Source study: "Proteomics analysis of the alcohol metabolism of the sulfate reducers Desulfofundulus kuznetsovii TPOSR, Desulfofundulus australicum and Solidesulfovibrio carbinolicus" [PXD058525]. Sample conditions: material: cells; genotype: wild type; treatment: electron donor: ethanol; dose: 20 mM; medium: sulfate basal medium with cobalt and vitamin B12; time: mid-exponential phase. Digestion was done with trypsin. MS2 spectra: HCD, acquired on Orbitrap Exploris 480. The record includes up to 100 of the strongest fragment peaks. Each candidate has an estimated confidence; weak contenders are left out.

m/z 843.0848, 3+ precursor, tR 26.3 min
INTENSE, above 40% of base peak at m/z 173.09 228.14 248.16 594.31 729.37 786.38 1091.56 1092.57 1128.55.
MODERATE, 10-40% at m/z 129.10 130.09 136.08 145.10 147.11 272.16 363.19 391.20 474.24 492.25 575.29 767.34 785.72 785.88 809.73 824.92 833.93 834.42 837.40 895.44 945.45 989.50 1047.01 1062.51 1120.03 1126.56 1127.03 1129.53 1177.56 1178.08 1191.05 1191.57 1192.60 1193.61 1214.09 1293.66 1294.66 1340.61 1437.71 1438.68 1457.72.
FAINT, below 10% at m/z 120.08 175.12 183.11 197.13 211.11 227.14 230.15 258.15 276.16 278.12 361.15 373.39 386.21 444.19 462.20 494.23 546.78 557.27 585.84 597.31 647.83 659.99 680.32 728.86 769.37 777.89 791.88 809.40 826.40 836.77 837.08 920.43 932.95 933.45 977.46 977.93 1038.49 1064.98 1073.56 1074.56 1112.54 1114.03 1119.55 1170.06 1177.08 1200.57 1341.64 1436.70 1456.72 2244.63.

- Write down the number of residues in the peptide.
  Its length is 20 residues.

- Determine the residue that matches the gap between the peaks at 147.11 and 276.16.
  Peak-to-peak difference 129.05; matches glutamate (E), residue mass 129.04.

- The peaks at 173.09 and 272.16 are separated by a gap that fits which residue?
  The difference is 99.07, which corresponds to valine (V), residue mass 99.07.

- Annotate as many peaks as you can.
  147.11 is y1 +K, 276.16 is y2 +E, 594.31 is y9^2, 932.95 is y14^2, 989.50 is y15^2 +L, 1047.01 is y16^2 +D, 1128.55 is y17^2 +Y, 1178.08 is y18^2 +V, 785.72 is y18^3, 809.40 is y19^3 +A, 173.09 is b2 +TA, 272.16 is b3 +V, 826.40 is b7, 1340.61 is b11, 1062.51 is b17^2, 1126.56 is b18^2 +Q, 1191.05 is b19^2 +E, 129.10 is y1-18, 130.09 is y1-17, 258.15 is y2-18, 386.21 is y3-18, 785.88 is y12-17^2, 1038.49 is y16-17^2, 1119.55 is y17-18^2, 1120.03 is y17-17^2, 145.10 is a2, 837.08 is p-18^3, 837.40 is p-17^3, 136.08 is imm(Y), 933.45 is y14^2+i

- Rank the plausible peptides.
  TAVYDLYNERDERWAQIQEK
Match confidence: firm
Runners-up: nothing close
Looks chimeric with: INYTTPVKSWMDTK, 2+, precursor 842.43. Ions: 228.14 is b2, 248.16 is y2, 363.19 is y3, 391.20 is b3, 492.25 is b4, 767.34 is y6, 895.44 is y7, 1091.56 is y9, 1192.60 is y10, 1293.66 is y11, 1436.70 is b12, 1456.72 is y12